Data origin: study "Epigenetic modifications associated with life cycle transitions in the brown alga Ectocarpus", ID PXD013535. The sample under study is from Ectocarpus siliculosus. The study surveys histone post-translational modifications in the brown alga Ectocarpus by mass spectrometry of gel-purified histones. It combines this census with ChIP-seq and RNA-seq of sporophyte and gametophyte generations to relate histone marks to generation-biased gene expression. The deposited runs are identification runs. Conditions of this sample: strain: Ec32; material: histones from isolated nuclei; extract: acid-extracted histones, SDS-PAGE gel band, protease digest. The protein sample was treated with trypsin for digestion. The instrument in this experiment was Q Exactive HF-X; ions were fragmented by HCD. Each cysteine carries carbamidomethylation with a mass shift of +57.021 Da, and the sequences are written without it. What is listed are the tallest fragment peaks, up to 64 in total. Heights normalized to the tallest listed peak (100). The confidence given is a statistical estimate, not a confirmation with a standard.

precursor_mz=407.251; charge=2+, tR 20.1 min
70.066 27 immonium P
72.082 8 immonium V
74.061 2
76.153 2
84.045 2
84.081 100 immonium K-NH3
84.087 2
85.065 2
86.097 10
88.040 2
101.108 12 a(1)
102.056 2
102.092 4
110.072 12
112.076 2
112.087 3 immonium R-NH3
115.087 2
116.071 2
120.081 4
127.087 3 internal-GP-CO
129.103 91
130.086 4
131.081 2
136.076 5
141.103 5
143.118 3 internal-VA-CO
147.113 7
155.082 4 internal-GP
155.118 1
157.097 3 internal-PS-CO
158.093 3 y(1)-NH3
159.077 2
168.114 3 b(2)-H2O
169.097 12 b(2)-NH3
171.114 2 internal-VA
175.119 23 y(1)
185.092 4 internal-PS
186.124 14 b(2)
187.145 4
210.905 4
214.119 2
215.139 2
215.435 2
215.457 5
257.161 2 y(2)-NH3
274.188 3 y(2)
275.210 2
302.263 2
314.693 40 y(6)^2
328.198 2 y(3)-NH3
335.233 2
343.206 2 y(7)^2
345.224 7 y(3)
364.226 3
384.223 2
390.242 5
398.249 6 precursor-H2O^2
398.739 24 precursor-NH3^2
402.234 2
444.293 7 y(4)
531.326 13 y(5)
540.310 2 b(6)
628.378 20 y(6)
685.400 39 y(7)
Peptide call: KGPSVAVR - 0.99
Modifications: none; Chemical formula: C35H64N12O10; Monoisotopic mass: 812.4868 Da; Bonds covered: 7 of 7; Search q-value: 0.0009; Source protein: AAA+ ATPase domain-containing protein (Esi_0453_0018, D7G1N3); Residues: 47-54; Residues the ladder does not order: none